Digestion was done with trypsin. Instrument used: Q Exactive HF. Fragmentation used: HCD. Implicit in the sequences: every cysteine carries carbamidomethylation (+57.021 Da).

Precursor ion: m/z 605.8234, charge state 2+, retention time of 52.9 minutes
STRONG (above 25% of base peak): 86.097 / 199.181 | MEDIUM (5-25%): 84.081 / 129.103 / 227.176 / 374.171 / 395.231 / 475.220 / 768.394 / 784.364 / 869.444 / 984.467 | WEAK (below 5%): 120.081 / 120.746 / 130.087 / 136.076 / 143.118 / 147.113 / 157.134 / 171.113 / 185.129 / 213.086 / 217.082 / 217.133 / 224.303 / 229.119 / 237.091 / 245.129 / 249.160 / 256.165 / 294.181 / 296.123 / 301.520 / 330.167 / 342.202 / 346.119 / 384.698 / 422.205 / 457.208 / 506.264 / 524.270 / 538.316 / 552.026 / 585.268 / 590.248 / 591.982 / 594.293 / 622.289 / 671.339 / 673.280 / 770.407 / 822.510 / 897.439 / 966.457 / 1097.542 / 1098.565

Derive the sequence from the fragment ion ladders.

Precursor m/z 605.8234, charge 2+, neutral mass 1209.632 Da.

From the C-terminus, the y series, with water plus one proton (19.018) as its origin:
y1 147.113: +128.095 = K
y2 294.181: +147.068 = F
y3 395.231: +101.050 = T
y4 524.270: +129.039 = E
y5 671.339: +147.069 = F
y6 768.394: +97.055 = P
y7 869.444: +101.050 = T
y8 984.467: +115.023 = D
y9 1097.542: +113.075 = L/I
From: last y ion; to: whole peptide (MH+); difference: 113.10 = L/I

For the b series, read from the N-terminus and start from a proton (1.007):
b2 227.176: +226.169 = a gap consistent with L/I + L/I
b3 342.202: +115.026 = D

Match: ILDTPFETFK, calculated mass 1209.628 Da. The ladders do not distinguish L from I.

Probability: 0.99
Matched peaks: 84.081 -> K-NH3 immonium, 86.097 -> L/I immonium, 120.081 -> F immonium, 129.103 -> y(1)-H2O, 130.087 -> y(1)-NH3, 147.113 -> y(1), 199.181 -> a(2), 217.082 -> internal DT, 217.133 -> internal PF-CO, 227.176 -> b(2), 229.119 -> internal LD, 245.129 -> internal PF, 294.181 -> y(2), 330.167 -> internal LDT, 342.202 -> b(3), 374.171 -> internal PFE, 384.698 -> y(6)++, 395.231 -> y(3), 475.220 -> internal TPFE, 506.264 -> y(4)-H2O, 524.270 -> y(4), 622.289 -> internal PFETF, 671.339 -> y(5), 768.394 -> y(6), 869.444 -> y(7), 966.457 -> y(8)-H2O, 984.467 -> y(8), 1097.542 -> y(9)
Another precursor seems to contribute: IAALKPDLVIAQYSGMK [z=3] - 185.129 -> b(2), 256.165 -> b(3), 422.205 -> y(4), 585.268 -> y(5), 784.364 -> y(7), 822.510 -> b(8)